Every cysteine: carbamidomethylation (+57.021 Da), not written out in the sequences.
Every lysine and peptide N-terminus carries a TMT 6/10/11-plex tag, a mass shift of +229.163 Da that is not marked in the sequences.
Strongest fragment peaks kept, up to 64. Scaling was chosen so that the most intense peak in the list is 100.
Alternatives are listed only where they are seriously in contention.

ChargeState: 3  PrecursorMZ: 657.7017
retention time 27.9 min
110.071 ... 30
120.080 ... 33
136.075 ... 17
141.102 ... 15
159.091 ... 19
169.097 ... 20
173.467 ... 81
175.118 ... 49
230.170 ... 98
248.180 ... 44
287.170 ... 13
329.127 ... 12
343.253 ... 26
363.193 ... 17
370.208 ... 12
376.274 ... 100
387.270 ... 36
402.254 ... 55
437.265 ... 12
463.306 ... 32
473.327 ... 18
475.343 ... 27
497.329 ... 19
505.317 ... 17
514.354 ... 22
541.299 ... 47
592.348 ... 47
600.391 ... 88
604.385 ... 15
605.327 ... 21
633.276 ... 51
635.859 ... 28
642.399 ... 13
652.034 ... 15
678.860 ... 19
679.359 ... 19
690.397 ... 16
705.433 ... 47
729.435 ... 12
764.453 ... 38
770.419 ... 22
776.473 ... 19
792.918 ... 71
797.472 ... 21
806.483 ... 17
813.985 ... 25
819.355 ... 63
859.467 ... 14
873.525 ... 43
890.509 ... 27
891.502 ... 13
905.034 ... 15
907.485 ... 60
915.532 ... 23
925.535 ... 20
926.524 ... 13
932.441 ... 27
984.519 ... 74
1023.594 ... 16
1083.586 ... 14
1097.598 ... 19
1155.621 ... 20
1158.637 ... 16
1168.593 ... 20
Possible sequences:
  KTDYDAGFLDVLR - 98%
PTMs: only the fixed ones
Calculated monoisotopic mass: 1970.0879 Da
Share of listed intensity explained: 26%
Precursor neutral mass: 1970.083 Da
Order not shown by the fragments: K1-D3, Y4-D5, A6-G7, L9-D10, V11-L12
Peaks accounted for: 230.170 (whole tag), 792.918 (b10^2+), 402.254 (b3^2+), 175.118 (y1), 541.299 (b5^2+), 387.270 (y3), 120.080 (imm(F)), 890.509 (y8), 605.327 (b7^2+), 1168.593 (y10), 679.359 (b8^2+ iso1), 678.860 (b8^2+), 136.075 (imm(Y))

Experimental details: Sample from Thermochaetoides thermophila. Sample details: strain: CGMCC 3.17990; material: mycelium; medium: CCM medium; time: 3 days growth; temperature: 30, 50 and 55 °C mixed in one TMT set; fraction: 17. The proteins underwent trypsin digestion. Setup: Q Exactive Plus, HCD.